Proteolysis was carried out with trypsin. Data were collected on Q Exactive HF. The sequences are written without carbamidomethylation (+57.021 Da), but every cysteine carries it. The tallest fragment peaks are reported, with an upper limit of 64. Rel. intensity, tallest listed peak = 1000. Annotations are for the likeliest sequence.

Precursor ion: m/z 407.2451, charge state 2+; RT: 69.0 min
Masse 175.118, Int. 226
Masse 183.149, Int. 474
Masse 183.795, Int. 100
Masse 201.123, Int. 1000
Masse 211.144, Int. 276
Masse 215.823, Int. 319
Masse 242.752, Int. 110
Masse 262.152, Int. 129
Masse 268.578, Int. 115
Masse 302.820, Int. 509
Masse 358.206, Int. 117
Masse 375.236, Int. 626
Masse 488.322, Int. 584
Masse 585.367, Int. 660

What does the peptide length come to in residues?
Number of residues: 7.

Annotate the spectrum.
201.123 = a2, 585.367 = y5, 375.236 = y3, 488.322 = y4, 183.149 = internal-LP-CO, 211.144 = internal-LP, 175.118 = y1, 262.152 = y2, 358.206 = y3-NH3

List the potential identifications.
DLPLLSR
Confidence: confident, 98%

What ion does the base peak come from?
It is a2 at m/z 201.123: the first 2 residues (DL), charge 1+, minus CO.